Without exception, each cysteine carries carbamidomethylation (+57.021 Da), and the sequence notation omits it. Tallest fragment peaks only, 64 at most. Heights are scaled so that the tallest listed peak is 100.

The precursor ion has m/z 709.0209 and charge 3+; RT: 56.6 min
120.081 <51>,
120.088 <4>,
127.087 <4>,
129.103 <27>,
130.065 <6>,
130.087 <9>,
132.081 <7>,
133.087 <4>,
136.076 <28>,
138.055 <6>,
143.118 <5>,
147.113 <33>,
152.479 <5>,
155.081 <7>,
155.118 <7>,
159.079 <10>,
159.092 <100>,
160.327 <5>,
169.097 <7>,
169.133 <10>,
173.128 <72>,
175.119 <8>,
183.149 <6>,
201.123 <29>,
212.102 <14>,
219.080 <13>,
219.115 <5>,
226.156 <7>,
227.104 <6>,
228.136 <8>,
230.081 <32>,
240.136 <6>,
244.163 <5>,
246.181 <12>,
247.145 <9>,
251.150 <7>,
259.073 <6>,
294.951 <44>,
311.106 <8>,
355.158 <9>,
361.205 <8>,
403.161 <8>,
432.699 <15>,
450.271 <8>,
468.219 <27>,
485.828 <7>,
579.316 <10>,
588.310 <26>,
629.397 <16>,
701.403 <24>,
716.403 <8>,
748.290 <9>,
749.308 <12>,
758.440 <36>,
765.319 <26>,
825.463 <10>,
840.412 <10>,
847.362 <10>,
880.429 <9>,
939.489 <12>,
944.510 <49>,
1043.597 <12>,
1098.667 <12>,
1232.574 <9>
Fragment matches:
147.113	y1
246.181	y2
173.128	y3 2+
629.397	y6
758.440	y7
1043.597	y9
311.106	b2
765.319	b7
129.103	y1-H2O
130.087	y1-NH3
748.290	b7-NH3
847.362	b8-NH3
127.087	int. GP-CO
155.081	int. GP
219.080	int. AM(ox)
228.136	int. LN
136.076	imm. Y
159.092	imm. W
Ranking: {"YM(ox)NSGPVVAM(ox)VWEGLNVVK": "high, 99%"}
Modified residues: oxidation on M2 and oxidation on M10
Chemical formula: C95H149N23O28S2
Theoretical neutral mass: 2124.0384 Da
Explained intensity: 42%
Bond coverage: 8 of 18
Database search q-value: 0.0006
Precursor neutral mass: 2124.041 Da
Residues the ladder does not order: Y1-M2, N3-V7, V8-M10, V11-W12, G14-N16

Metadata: The study covers Homo sapiens and Mus musculus. The study develops and quality-controls protocols for separating extracellular vesicles from human and mouse brain tissue and from human cerebrospinal fluid, characterising them biophysically and by proteomics. This deposited run covers the proteome of extracellular vesicles isolated from human cerebrospinal fluid. The sample: material: cerebrospinal fluid extracellular vesicles; extract: phosphatidylserine affinity capture (MagCapture), in-gel digestion. Protein digestion was performed with trypsin. The spectra come from Q Exactive HF, and fragmentation was by HCD.